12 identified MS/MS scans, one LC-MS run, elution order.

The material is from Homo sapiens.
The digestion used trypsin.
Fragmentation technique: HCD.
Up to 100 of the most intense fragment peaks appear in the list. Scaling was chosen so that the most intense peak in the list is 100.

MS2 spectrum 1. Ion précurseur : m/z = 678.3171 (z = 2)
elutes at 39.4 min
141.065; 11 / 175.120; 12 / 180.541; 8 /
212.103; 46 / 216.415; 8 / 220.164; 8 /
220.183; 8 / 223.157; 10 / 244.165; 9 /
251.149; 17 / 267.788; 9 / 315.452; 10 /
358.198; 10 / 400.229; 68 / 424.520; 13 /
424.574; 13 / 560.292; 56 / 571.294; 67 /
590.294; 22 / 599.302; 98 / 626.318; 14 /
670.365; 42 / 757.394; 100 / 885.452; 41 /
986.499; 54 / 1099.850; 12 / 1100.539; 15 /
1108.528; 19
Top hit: [Carbamyl]-DPNTQSVGNPQR
Conf.: 0.99
Intensity explained: 71%; Backbone bonds with an ion: 9 of 11
Interpreted peaks: y(1) at 175.12; internal PN at 212.10; y(3) at 400.23; y(5) at 571.29; y(11)-18^2 at 590.29; y(11)^2 at 599.30; y(6) at 670.37; y(7) at 757.39; y(8) at 885.45; y(9) at 986.50; y(10) at 1100.54

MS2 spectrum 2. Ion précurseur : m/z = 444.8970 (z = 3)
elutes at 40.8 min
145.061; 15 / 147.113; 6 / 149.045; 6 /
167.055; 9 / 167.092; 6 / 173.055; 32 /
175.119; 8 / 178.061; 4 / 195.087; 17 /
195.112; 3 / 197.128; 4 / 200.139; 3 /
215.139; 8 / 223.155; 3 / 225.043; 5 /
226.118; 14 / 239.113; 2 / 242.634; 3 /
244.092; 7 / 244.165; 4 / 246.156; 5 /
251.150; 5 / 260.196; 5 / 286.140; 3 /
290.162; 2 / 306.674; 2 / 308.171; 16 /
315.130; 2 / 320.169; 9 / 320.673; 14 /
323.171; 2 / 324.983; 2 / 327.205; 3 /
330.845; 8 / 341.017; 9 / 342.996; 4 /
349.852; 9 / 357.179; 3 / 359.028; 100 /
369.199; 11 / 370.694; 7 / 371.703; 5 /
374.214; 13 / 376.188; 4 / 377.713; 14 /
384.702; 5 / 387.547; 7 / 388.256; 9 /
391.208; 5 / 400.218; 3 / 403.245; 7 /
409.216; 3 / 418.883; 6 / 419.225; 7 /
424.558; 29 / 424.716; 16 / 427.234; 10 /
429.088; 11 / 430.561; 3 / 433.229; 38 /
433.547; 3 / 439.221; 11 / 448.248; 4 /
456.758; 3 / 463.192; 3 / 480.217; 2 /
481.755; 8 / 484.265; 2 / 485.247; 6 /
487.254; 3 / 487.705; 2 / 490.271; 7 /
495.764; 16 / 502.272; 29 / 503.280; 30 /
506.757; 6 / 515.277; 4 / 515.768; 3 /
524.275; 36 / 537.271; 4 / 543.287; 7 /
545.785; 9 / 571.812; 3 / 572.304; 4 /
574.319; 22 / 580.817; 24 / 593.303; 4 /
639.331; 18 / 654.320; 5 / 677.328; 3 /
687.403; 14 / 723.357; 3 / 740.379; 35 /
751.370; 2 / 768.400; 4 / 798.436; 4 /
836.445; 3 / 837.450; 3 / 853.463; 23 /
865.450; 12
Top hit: [Carbamyl]-ELGHLTHQQAR
Conf.: 0.99
Intensity explained: 38%; Backbone bonds with an ion: 10 of 10
Interpreted peaks: a(1) at 145.06; b(1) at 173.06; y(1) at 175.12; y(2) at 246.16; b(2) at 286.14; internal LGH at 308.17; y(5)^2 at 320.17; y(8)^3 at 330.85; y(9)^3 at 349.85; y(6)^2 at 370.69; y(3) at 374.21; y(10)^3 at 387.55; internal GHLT at 409.22; y(7)^2 at 427.23; parent-17^3 at 439.22; b(4) at 480.22; y(4)-18 at 484.27; y(4)-17 at 485.25; y(8)-17^2 at 487.25; y(8)^2 at 495.76; y(4) at 502.27; y(9)^2 at 524.28; y(10)-18^2 at 571.81; y(10)-17^2 at 572.30; y(10)^2 at 580.82; b(5) at 593.30; y(5) at 639.33; y(6)-17 at 723.36; y(6) at 740.38; y(7) at 853.46

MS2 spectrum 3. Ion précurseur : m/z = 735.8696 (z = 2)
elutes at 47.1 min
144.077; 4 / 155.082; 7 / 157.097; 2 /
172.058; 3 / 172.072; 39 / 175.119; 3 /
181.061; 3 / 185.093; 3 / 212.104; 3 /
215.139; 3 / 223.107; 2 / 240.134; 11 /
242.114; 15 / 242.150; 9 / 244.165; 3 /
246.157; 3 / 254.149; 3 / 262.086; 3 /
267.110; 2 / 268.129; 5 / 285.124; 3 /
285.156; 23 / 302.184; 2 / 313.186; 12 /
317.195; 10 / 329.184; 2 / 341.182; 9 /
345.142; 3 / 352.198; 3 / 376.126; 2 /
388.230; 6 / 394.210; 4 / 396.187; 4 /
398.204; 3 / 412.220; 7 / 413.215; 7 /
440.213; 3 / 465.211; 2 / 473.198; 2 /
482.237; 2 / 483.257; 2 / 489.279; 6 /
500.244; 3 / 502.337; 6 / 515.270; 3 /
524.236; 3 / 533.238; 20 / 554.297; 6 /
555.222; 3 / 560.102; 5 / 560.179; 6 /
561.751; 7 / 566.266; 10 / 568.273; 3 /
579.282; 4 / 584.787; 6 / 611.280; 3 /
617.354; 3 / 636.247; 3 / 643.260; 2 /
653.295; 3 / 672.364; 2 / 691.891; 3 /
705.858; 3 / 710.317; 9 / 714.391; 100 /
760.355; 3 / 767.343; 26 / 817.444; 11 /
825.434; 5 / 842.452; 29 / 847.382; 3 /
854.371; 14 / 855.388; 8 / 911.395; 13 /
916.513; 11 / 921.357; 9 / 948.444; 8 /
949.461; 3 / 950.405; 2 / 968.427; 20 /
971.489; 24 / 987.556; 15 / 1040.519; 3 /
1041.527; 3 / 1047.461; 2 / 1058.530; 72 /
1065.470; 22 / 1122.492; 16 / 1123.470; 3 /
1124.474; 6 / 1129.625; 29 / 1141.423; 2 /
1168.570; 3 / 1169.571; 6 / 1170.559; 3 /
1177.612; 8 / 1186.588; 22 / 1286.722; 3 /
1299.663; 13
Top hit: [Carbamyl]-QLQSEQPQTAAAR
Conf.: 0.99
Intensity explained: 48%; Backbone bonds with an ion: 11 of 12
Interpreted peaks: a(1) at 144.08; b(1) at 172.07; y(1) at 175.12; internal LQ at 242.15; y(2) at 246.16; b(2)-17 at 268.13; b(2) at 285.16; y(3) at 317.20; internal LQS at 329.18; internal QSE at 345.14; y(4) at 388.23; b(3)-17 at 396.19; internal PQTA at 398.20; b(3) at 413.22; internal QSEQ at 473.20; b(4)-18 at 482.24; y(5) at 489.28; b(4) at 500.24; y(11)-18^2 at 584.79; b(5)-18 at 611.28; y(7) at 714.39; y(8)-17 at 825.43; y(8) at 842.45; y(9) at 971.49; y(10)-18 at 1040.52; y(10)-18 13C at 1041.53; y(10) at 1058.53; y(11)-18 at 1168.57; y(11)-17 at 1169.57; y(11) at 1186.59; y(12) at 1299.66

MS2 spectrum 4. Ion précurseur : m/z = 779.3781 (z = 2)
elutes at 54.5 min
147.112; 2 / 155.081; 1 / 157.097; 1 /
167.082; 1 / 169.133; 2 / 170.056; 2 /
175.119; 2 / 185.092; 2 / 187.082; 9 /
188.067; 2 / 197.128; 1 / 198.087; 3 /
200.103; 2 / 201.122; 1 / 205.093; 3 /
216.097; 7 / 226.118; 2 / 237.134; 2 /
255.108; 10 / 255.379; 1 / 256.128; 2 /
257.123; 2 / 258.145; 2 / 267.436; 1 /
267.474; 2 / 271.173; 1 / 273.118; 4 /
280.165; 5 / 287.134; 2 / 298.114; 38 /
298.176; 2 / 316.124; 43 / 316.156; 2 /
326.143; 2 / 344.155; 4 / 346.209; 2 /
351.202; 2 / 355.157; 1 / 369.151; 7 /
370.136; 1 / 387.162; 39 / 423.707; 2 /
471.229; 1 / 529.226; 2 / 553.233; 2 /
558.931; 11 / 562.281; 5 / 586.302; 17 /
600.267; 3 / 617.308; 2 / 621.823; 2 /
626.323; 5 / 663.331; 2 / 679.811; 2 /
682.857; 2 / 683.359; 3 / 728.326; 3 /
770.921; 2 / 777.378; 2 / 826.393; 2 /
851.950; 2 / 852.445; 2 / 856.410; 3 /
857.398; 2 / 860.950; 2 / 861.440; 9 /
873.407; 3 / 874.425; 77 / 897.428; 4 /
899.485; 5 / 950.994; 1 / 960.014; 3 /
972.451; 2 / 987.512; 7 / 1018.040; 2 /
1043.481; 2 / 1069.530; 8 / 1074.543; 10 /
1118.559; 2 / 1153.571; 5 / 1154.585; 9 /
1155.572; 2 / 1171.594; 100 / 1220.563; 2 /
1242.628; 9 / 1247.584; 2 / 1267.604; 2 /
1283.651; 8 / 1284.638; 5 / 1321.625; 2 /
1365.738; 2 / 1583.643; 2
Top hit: [Carbamyl]-GSQAPSLPNTSEAQK
Conf.: 0.99
Intensity explained: 70%; Backbone bonds with an ion: 11 of 14
Interpreted peaks: y(1) at 147.11; internal PS-28 at 157.10; internal PS-18 at 167.08; b(2)-18 at 170.06; internal PS at 185.09; b(2) at 188.07; internal SQ-18 at 198.09; internal QA at 200.10; internal SL at 201.12; internal SQ at 216.10; internal APS at 256.13; y(2)-17 at 258.15; internal PSL-18 at 280.17; internal SQA at 287.13; b(3)-18 at 298.11; internal PSL at 298.18; b(3) at 316.12; y(3) at 346.21; b(4)-18 at 369.15; b(4)-17 at 370.14; b(4) at 387.16; internal PNTSE at 529.23; b(6)-18 at 553.23; y(5) at 562.28; y(11)^2 at 586.30; internal PNTSEA at 600.27; y(12)^2 at 621.82; y(6) at 663.33; y(7) at 777.38; y(8)-18 at 856.41; y(8)-17 at 857.40; y(8) at 874.43; y(9) at 987.51; y(10) at 1074.54; y(11) at 1171.59; y(12) at 1242.63

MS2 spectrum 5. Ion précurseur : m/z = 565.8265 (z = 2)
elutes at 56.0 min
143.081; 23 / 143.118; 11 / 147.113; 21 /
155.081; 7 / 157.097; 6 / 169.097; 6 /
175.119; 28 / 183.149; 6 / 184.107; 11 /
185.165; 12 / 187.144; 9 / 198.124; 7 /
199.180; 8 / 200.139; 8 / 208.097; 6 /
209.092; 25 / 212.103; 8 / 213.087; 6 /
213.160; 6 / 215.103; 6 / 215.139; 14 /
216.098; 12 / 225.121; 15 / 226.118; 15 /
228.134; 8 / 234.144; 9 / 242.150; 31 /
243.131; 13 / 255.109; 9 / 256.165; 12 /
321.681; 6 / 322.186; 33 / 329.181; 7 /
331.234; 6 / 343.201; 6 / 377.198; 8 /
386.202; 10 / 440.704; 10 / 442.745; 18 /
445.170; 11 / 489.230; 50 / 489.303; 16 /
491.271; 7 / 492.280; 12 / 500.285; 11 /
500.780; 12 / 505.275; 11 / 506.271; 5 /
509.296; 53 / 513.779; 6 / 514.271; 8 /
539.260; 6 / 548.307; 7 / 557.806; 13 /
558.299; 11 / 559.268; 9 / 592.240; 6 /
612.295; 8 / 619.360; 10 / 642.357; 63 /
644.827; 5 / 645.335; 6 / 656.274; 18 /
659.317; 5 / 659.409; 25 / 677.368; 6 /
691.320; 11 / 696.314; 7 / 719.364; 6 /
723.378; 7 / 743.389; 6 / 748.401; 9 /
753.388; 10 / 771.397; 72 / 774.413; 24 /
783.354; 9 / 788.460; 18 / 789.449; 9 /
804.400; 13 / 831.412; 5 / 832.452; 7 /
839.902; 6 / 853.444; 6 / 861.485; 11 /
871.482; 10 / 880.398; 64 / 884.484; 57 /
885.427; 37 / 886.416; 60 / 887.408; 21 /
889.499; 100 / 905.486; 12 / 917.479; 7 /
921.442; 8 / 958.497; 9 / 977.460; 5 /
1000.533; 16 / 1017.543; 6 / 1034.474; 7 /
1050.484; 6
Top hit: LQTQ[Deamidated]GLGTALK
Conf.: 0.99
Intensity explained: 18%; Backbone bonds with an ion: 6 of 10
Interpreted peaks: y(1) at 147.11; b(2)-17 at 225.12; internal GLG at 228.13; b(2) at 242.15; internal GLGT at 329.18; y(3) at 331.23; b(3) at 343.20; y(5) at 489.30; y(7) at 659.41; b(9)-18 at 853.44; y(9)-18 at 871.48; y(9) at 889.50; y(10)-17 at 1000.53

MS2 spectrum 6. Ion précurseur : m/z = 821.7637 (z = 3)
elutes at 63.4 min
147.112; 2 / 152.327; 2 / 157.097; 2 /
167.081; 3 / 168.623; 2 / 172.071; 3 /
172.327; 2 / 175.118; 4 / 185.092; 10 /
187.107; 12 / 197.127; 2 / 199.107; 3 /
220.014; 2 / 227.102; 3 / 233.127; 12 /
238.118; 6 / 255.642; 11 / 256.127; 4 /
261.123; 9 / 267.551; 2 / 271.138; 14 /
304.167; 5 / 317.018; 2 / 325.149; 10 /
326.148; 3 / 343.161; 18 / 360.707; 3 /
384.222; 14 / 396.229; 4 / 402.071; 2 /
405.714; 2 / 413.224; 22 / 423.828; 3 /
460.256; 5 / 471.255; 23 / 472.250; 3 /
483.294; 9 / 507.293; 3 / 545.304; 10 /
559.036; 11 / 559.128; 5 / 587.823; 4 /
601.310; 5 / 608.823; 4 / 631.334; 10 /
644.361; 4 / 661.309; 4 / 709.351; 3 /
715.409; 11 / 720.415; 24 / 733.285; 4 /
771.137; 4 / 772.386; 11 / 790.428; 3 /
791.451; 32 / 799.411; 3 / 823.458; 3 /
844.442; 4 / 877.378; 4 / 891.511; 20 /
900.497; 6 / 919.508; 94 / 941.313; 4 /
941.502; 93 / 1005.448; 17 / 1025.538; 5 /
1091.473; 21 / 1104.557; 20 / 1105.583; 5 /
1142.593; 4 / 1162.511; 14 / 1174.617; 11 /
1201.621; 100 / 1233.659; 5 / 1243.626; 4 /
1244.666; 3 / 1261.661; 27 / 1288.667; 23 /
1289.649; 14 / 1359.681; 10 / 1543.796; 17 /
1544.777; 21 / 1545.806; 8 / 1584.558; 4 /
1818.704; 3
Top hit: RQQPPLAQPSASPYPEAVELQR with an M+1 precursor
Conf.: 0.90
Intensity explained: 72%; Backbone bonds with an ion: 16 of 21
Interpreted peaks: internal PS-28 at 157.10; internal PS-18 at 167.08; y(1) at 175.12; internal PS at 185.09; internal PE-28 at 199.11; internal PE at 227.10; internal PY-28 at 233.13; internal PSA-18 at 238.12; b(4)^2 at 255.64; internal PSA at 256.13; internal PY at 261.12; b(5)^2 at 304.17; internal PSAS at 343.16; b(6)^2 at 360.71; b(7)^2 at 396.23; b(3) at 413.22; b(8)^2 at 460.26; y(8)^2 at 471.26; internal PPLAQ at 507.29; y(4) at 545.30; b(11)^2 at 587.82; y(10)^2 at 601.31; b(12)^2 at 631.33; y(5) at 644.36; y(6) at 715.41; b(6) at 720.42; y(14)^2 at 772.39; b(7) at 791.45; y(7) at 844.44; a(8) at 891.51; b(8) at 919.51; y(8) at 941.50; y(19)^2 at 1025.54; y(9) at 1104.56; b(11) at 1174.62; y(10) at 1201.62; a(12) at 1233.66; b(12) at 1261.66; y(11) at 1288.67; y(12) at 1359.68; y(14) at 1543.80

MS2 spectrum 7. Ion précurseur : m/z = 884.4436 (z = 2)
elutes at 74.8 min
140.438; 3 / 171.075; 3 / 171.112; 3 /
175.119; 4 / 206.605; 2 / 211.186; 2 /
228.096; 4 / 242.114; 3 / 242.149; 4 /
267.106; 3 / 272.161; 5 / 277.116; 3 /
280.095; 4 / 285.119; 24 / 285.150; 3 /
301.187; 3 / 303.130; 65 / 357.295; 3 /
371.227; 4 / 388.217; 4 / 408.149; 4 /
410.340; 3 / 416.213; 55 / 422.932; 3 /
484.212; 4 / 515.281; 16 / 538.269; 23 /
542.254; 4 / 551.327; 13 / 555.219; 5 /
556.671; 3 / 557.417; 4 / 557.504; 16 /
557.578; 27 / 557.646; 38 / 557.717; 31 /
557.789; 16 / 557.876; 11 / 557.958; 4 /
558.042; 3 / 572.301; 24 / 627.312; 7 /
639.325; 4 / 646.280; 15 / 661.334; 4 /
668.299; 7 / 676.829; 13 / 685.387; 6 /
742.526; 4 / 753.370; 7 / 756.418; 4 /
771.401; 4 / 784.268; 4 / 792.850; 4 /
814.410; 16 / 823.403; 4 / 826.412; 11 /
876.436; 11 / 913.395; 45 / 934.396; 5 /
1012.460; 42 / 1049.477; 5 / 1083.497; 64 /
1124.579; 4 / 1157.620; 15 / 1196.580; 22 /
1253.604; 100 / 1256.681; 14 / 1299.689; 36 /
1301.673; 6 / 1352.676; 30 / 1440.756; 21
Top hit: [Carbamyl]-TTGLVGLAVC[Carbamidomethyl]NTPHER
Conf.: 0.99
Intensity explained: 58%; Backbone bonds with an ion: 11 of 15
Interpreted peaks: internal GL at 171.11; y(1) at 175.12; b(2)-18 at 228.10; internal GLA at 242.15; internal TGL at 272.16; b(3)-18 at 285.12; b(3) at 303.13; internal TGLV at 371.23; a(4) at 388.22; b(4) at 416.21; b(5) at 515.28; y(4) at 538.27; y(9)^2 at 542.25; b(6) at 572.30; y(11)^2 at 627.31; y(5) at 639.33; b(7) at 685.39; y(6) at 753.37; b(8) at 756.42; y(7) at 913.40; y(8) at 1012.46; y(9) at 1083.50; y(10) at 1196.58; y(11) at 1253.60; y(12) at 1352.68

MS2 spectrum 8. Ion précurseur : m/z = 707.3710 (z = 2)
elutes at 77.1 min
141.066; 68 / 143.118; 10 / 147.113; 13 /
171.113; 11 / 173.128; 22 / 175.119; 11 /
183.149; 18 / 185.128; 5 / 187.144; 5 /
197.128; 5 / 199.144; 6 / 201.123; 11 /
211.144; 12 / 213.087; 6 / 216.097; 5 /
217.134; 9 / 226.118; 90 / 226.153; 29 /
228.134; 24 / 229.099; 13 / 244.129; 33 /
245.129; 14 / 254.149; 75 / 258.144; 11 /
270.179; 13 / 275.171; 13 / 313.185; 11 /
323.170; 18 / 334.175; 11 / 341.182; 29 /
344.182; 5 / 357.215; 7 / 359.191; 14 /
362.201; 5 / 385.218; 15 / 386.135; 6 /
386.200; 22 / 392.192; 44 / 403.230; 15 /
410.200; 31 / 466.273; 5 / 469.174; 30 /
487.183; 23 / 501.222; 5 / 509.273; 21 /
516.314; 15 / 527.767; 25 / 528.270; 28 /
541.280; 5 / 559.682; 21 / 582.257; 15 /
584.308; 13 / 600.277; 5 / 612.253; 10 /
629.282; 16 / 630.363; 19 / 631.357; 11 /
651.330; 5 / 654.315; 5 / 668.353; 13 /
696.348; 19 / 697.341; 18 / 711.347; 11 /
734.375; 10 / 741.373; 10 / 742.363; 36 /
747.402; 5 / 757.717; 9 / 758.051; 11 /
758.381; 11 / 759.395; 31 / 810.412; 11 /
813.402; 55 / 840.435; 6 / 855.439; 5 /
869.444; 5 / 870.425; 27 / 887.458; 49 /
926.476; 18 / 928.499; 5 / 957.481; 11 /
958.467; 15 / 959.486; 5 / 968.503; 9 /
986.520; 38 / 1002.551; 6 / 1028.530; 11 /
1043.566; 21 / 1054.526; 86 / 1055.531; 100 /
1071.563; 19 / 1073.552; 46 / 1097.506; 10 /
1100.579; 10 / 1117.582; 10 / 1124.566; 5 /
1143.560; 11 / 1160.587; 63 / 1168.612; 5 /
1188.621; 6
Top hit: [Carbamyl]-PLSSVQENIQQK
Conf.: 0.99
Intensity explained: 38%; Backbone bonds with an ion: 10 of 11
Interpreted peaks: b(1) at 141.07; y(1) at 147.11; internal LS-28 at 173.13; internal LS at 201.12; a(2) at 226.15; internal VQ at 228.13; b(2) at 254.15; y(2)-17 at 258.14; y(2) at 275.17; a(3) at 313.19; b(3)-18 at 323.17; b(3) at 341.18; y(3)-18 at 385.22; y(3)-17 at 386.20; y(3) at 403.23; b(4)-18 at 410.20; b(5)-18 at 509.27; y(4) at 516.31; y(6) at 759.40; y(7)-18 at 869.44; y(7)-17 at 870.43; y(7) at 887.46; y(8) at 986.52; y(9) at 1073.55; y(10)-17 at 1143.56; y(10) at 1160.59

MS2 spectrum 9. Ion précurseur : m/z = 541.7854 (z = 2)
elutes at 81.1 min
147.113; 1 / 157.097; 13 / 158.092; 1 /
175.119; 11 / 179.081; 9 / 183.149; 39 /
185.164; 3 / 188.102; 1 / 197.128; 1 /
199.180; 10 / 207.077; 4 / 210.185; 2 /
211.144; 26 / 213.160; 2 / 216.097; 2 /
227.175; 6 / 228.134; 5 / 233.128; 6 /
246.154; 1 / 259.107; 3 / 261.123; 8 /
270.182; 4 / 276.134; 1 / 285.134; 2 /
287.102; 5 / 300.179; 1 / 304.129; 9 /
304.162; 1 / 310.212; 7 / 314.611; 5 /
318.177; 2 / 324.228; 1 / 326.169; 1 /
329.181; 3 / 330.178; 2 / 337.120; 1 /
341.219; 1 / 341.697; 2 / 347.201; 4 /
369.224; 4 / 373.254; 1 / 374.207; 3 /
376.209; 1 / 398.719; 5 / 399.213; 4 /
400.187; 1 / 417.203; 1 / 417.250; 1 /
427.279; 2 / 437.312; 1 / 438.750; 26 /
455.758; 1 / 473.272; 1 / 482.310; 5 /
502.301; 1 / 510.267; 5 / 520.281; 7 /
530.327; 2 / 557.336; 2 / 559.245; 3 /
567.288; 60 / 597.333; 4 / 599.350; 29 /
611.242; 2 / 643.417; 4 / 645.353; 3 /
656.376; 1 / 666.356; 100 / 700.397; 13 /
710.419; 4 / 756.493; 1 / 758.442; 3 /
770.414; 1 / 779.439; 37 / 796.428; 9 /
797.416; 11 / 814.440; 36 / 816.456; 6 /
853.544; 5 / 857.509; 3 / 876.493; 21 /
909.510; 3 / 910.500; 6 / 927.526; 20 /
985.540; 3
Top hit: [Carbamyl]-YPIVGYTAR
Conf.: 0.99
Intensity explained: 57%; Backbone bonds with an ion: 8 of 8
Interpreted peaks: internal VG at 157.10; y(1)-17 at 158.09; y(1) at 175.12; a(1) at 179.08; internal PI-28 at 183.15; internal IV-28 at 185.16; b(1) at 207.08; internal PI at 211.14; internal IV at 213.16; y(2) at 246.15; internal IVG at 270.18; a(2) at 276.13; b(2) at 304.13; internal PIV at 310.21; y(3)-17 at 330.18; y(3) at 347.20; y(8)^2 at 438.75; y(4) at 510.27; y(5) at 567.29; y(6) at 666.36; y(7) at 779.44; y(8) at 876.49

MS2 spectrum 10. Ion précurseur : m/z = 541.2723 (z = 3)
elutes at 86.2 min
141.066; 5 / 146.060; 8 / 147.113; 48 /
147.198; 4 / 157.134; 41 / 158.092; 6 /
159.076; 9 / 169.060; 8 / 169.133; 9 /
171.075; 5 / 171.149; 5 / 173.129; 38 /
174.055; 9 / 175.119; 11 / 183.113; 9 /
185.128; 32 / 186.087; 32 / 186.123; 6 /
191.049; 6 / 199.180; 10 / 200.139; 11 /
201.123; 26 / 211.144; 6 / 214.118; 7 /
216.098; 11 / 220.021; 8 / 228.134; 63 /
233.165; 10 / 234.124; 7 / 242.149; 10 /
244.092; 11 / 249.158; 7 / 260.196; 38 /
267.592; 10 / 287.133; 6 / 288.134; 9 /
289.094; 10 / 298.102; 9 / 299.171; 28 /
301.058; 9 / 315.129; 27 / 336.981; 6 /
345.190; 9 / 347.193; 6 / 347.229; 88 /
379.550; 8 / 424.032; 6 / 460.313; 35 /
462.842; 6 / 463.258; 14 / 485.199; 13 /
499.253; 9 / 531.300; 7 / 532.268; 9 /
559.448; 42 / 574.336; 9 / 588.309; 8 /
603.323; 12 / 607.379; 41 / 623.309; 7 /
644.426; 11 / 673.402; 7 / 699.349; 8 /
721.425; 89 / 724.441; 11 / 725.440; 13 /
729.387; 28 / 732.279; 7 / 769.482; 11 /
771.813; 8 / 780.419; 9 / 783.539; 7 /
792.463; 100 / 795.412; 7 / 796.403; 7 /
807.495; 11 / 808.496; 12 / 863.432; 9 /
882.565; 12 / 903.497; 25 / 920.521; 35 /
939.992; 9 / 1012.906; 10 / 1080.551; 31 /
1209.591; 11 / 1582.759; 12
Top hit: [Carbamyl]-AIANEC[Carbamidomethyl]QANFISIK
Conf.: 0.99
Intensity explained: 61%; Backbone bonds with an ion: 12 of 13
Interpreted peaks: y(1) at 147.11; internal IA-28 at 157.13; internal AN-28 at 158.09; internal IS-28 at 173.13; internal IS-18 at 183.11; internal IA at 185.13; internal AN at 186.09; a(2) at 200.14; internal IS at 201.12; internal NE-28 at 216.10; b(2) at 228.13; internal NE at 244.09; y(2) at 260.20; internal C[Carbamidomethyl]Q at 289.09; b(3) at 299.17; internal ANE at 315.13; y(3) at 347.23; y(4) at 460.31; y(9)-17^2 at 532.27; y(5) at 607.38; y(6) at 721.43; y(7) at 792.46; y(8)-17 at 903.50; y(8) at 920.52; y(9) at 1080.55; y(10) at 1209.59

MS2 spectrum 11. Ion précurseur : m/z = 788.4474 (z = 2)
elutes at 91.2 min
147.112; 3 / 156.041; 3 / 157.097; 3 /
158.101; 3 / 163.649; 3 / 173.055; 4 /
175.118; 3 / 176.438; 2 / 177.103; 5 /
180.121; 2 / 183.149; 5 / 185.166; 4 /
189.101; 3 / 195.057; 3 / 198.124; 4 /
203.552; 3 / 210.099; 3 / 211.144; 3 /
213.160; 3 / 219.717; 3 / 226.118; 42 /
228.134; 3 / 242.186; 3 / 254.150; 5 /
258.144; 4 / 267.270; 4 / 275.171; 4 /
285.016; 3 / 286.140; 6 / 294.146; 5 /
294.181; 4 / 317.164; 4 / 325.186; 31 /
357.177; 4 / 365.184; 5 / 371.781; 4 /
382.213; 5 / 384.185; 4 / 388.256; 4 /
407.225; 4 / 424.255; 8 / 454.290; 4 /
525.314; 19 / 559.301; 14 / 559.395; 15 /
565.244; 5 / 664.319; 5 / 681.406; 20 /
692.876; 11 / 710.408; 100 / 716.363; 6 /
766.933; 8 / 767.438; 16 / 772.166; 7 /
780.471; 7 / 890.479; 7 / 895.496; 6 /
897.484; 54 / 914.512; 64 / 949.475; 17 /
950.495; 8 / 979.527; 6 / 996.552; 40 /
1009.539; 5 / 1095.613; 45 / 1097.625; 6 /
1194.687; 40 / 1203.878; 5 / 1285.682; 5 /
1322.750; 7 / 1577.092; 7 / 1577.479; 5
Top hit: [Carbamyl]-LPQVVTDVGVHLQK
Conf.: 0.99
Intensity explained: 52%; Backbone bonds with an ion: 12 of 13
Interpreted peaks: y(1) at 147.11; b(1) at 157.10; internal PQ-28 at 198.12; internal PQ at 226.12; internal QV at 228.13; b(2) at 254.15; y(2)-17 at 258.14; y(2) at 275.17; internal PQV at 325.19; b(3)-17 at 365.18; b(3) at 382.21; y(3) at 388.26; internal PQVV at 424.26; y(4) at 525.31; b(6) at 681.41; y(13)^2 at 710.41; y(7) at 780.47; b(8) at 895.50; y(9)-17 at 979.53; y(9) at 996.55; y(10) at 1095.61; y(11) at 1194.69; y(12) at 1322.75

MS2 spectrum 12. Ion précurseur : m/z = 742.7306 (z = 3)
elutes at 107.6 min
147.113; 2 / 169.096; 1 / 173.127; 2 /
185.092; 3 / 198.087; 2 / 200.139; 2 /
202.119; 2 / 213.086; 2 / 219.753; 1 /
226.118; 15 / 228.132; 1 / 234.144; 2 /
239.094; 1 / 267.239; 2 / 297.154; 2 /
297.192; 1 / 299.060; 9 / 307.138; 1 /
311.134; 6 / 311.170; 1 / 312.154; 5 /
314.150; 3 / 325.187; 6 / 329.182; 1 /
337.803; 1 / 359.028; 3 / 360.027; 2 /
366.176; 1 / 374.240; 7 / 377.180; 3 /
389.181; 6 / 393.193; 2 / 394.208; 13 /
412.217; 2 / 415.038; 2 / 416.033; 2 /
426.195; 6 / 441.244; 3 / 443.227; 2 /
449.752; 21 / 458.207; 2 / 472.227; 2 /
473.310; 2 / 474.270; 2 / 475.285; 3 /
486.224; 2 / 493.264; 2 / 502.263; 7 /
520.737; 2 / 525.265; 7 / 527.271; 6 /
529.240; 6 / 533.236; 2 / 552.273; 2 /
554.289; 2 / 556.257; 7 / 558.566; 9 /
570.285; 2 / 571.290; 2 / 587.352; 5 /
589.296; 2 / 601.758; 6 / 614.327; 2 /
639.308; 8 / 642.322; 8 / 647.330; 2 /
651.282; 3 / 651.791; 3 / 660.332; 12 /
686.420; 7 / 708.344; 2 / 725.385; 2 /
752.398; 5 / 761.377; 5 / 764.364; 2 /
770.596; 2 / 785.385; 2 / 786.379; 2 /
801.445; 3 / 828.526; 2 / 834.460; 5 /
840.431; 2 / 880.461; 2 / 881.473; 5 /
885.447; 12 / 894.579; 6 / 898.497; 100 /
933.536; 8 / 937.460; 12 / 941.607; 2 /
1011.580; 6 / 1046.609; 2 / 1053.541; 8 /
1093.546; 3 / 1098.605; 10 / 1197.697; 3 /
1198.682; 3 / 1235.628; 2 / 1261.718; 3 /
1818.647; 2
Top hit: [Carbamyl]-TPSFGISAPQVSIPDVNVNLK
Conf.: 0.99
Intensity explained: 47%; Backbone bonds with an ion: 10 of 20
Interpreted peaks: y(1) at 147.11; internal APQ at 297.15; b(3)-18 at 311.13; internal PDV at 312.15; internal PQV at 325.19; internal GISA at 329.18; y(3) at 374.24; internal PSFG at 389.18; internal PQVS at 412.22; internal PDVN at 426.20; y(8)-17^2 at 441.24; y(8)^2 at 449.75; b(4)-18 at 458.21; y(4) at 473.31; internal PSFGI at 502.26; internal PDVNV at 525.27; b(5) at 533.24; y(5) at 587.35; internal PSFGIS at 589.30; internal PDVNVN at 639.31; y(6) at 686.42; b(8)-18 at 786.38; y(7) at 801.45; y(8)-17 at 881.47; y(8) at 898.50; y(9) at 1011.58; y(10) at 1098.61